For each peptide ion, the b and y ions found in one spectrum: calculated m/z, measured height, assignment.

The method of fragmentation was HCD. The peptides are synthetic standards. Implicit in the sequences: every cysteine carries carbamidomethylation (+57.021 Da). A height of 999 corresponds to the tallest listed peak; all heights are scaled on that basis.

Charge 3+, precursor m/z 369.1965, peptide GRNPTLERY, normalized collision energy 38
182.08 50 [y_1]
214.13 370 [b_2]
328.17 999 [b_3]
338.18 190 [y_2]
425.23 20 [b_4]
467.22 350 [y_3]
526.27 60 [b_5]
580.31 599 [y_4]
681.36 80 [y_5]

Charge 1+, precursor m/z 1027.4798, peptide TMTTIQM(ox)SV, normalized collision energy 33
205.12 529 [y_2]
233.10 999 [b_2]
334.14 568 [b_3]
352.15 705 [y_3]
435.19 372 [b_4]
480.21 274 [y_4]

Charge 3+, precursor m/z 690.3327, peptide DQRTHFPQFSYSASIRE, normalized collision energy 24
148.06 111 [y_1]
393.19 222 [b_6 2+]
505.74 555 [b_8 2+]
575.31 111 [y_5]
579.28 444 [b_9 2+]
622.79 222 [b_10 2+]
638.30 222 [b_5]
642.81 999 [y_11 2+]
662.35 333 [y_6]
716.35 222 [y_12 2+]
785.37 777 [b_6]
825.41 222 [y_7]
912.44 333 [y_8]
913.45 111 [y_15 2+]
1059.51 333 [y_9]

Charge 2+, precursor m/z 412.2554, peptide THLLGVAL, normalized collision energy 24
132.10 799 [y_1]
203.14 589 [y_2]
239.11 80 [b_2]
311.19 30 [b_6 2+]
346.71 50 [b_7 2+]
352.20 120 [b_3]
465.28 80 [b_4]
522.30 250 [b_5]
621.37 999 [b_6]
692.41 839 [b_7]

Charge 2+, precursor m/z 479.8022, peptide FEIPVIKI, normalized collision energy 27
132.10 10 [y_1]
260.20 160 [y_2]
277.12 999 [b_2]
285.20 80 [y_5 2+]
341.75 40 [y_6 2+]
373.28 90 [y_3]
390.20 80 [b_3]
472.35 20 [y_4]
569.40 789 [y_5]
586.32 40 [b_5]
682.49 290 [y_6]
699.41 20 [b_6]
811.53 60 [y_7]

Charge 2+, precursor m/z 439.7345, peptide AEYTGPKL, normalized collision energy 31
132.10 50 [y_1]
201.09 659 [b_2]
260.20 150 [y_2]
357.25 360 [y_3]
414.27 649 [y_4]
515.32 729 [y_5]
678.38 999 [y_6]
807.42 230 [y_7]

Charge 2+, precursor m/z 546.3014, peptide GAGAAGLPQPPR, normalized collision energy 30
129.07 40 [b_2]
175.12 20 [y_1]
186.09 140 [b_3]
257.12 160 [b_4]
272.17 20 [y_2]
328.16 80 [b_5]
369.22 140 [y_3]
385.18 50 [b_6]
497.28 20 [y_4]
498.27 60 [b_7]
594.34 999 [y_5]
707.42 90 [y_6]
723.38 10 [b_9]
764.44 509 [y_7]
835.48 360 [y_8]
906.52 20 [y_9]
963.54 30 [y_10]

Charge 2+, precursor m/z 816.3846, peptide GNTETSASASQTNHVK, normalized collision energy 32
147.11 150 [y_1]
172.07 310 [b_2]
246.18 160 [y_2]
273.12 320 [b_3]
383.24 220 [y_3]
402.16 170 [b_4]
497.28 150 [y_4]
503.21 80 [b_5]
590.24 80 [b_6]
598.33 170 [y_5]
615.81 180 [y_12 2+]
730.85 100 [y_14 2+]
813.42 529 [y_7]
884.46 450 [y_8]
971.49 999 [y_9]
1042.53 679 [y_10]
1129.56 919 [y_11]
1230.61 719 [y_12]
1359.65 130 [y_13]

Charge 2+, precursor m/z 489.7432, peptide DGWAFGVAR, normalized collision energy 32
173.06 30 [b_2]
175.12 90 [y_1]
246.16 50 [y_2]
345.22 30 [y_3]
359.14 240 [b_3]
402.25 380 [y_4]
430.17 100 [b_4]
549.31 719 [y_5]
620.35 999 [y_6]
806.43 40 [y_7]

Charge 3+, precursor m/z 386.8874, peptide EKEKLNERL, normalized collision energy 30
132.10 50 [y_1]
258.14 70 [b_2]
266.15 20 [y_4 2+]
288.20 250 [y_2]
322.69 30 [y_5 2+]
386.74 260 [y_6 2+]
387.19 30 [b_3]
417.25 539 [y_3]
451.26 270 [y_7 2+]
514.28 190 [b_8 2+]
515.31 140 [y_8 2+]
531.29 999 [y_4]
628.37 10 [b_5]
644.37 440 [y_5]
772.47 70 [y_6]
901.51 30 [y_7]

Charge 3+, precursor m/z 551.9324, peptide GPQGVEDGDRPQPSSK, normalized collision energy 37
147.11 290 [y_1]
155.08 759 [b_2]
234.14 470 [y_2]
283.14 180 [b_3]
321.18 110 [y_3]
322.17 20 [y_6 2+]
340.16 90 [b_4]
400.22 280 [y_7 2+]
418.23 789 [y_4]
439.23 20 [b_5]
486.25 679 [y_9 2+]
543.76 300 [y_10 2+]
608.28 569 [y_11 2+]
643.34 180 [y_6]
657.82 220 [y_12 2+]
686.33 999 [y_13 2+]
750.36 160 [y_14 2+]
799.44 170 [y_7]
914.47 30 [y_8]
971.49 280 [y_9]
1086.52 270 [y_10]
1215.56 250 [y_11]
1314.63 30 [y_12]
1371.65 30 [y_13]

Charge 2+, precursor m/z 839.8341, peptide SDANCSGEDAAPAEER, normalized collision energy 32
175.12 130 [y_1]
203.07 190 [b_2]
274.10 120 [b_3]
304.16 170 [y_2]
388.15 190 [b_4]
433.20 100 [y_3]
548.18 100 [b_5]
601.29 999 [y_5]
672.33 310 [y_6]
743.37 410 [y_7]
858.40 360 [y_8]
987.44 130 [y_9]
1044.46 440 [y_10]
1131.49 639 [y_11]
1291.52 180 [y_12]

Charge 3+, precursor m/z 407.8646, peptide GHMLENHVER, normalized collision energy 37
175.12 529 [y_1]
195.09 999 [b_2]
270.65 240 [y_4 2+]
304.16 400 [y_2]
326.13 330 [b_3]
327.67 70 [y_5 2+]
392.19 30 [y_6 2+]
403.23 679 [y_3]
410.18 10 [b_7 2+]
439.21 50 [b_4]
448.73 40 [y_7 2+]
514.25 10 [y_8 2+]
540.29 230 [y_4]
568.25 40 [b_5]
654.33 240 [y_5]
682.30 20 [b_6]
783.37 250 [y_6]
896.46 90 [y_7]

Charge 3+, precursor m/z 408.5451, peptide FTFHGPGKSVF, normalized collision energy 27
166.09 809 [y_1]
249.12 280 [b_2]
265.15 100 [y_2]
267.13 90 [b_4 2+]
295.64 20 [b_5 2+]
317.68 90 [y_6 2+]
414.72 999 [y_8 2+]
480.24 50 [b_9 2+]
488.26 390 [y_9 2+]
529.77 130 [b_10 2+]
533.25 30 [b_4]
537.30 100 [y_5]
538.78 919 [y_10 2+]
590.27 40 [b_5]
634.36 250 [y_6]
691.38 619 [y_7]
744.35 20 [b_7]
828.44 160 [y_8]